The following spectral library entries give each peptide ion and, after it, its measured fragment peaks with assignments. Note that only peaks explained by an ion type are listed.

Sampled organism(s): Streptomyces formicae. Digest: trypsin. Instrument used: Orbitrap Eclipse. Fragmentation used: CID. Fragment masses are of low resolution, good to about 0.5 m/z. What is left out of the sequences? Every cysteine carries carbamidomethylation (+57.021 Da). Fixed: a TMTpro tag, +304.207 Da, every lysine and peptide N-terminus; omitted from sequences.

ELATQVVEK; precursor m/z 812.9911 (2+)
434.31 0.365 (b1+),
451.31 0.485 (y1+),
547.34 0.264 (b2+),
580.35 0.496 (y2+),
618.38 0.364 (b3+),
679.43 0.667 (y3+),
719.30 0.238 (b4+),
778.53 0.503 (y4+),
804.11 1.000 (precursor-H2O++),
847.49 0.393 (b5+),
906.50 0.277 (y5+),
946.53 0.634 (b6+),
1007.62 0.502 (y6+),
1045.65 0.521 (b7+),
1078.69 0.339 (y7+),
1174.64 0.715 (b8+),
1175.62 0.169 (b8+ M+1),
1191.73 0.465 (y8+),
1192.60 0.148 (y8+ M+1)
Probability: 99%

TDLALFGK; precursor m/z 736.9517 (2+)
406.20 0.171 (b1+),
451.31 0.416 (y1+),
508.33 1.000 (y2+),
509.34 0.382 (y2+ M+1),
521.33 0.890 (b2+),
616.36 0.208 (b3-H2O+),
634.42 0.348 (b3+),
638.33 0.114 (y3-NH3+),
655.41 0.867 (y3+),
677.40 0.106 (a4+),
705.43 0.593 (b4+),
768.51 0.388 (y4+),
818.52 0.532 (b5+),
839.41 0.159 (y5+),
952.68 0.394 (y6+),
965.57 0.381 (b6+)
Probability: 99%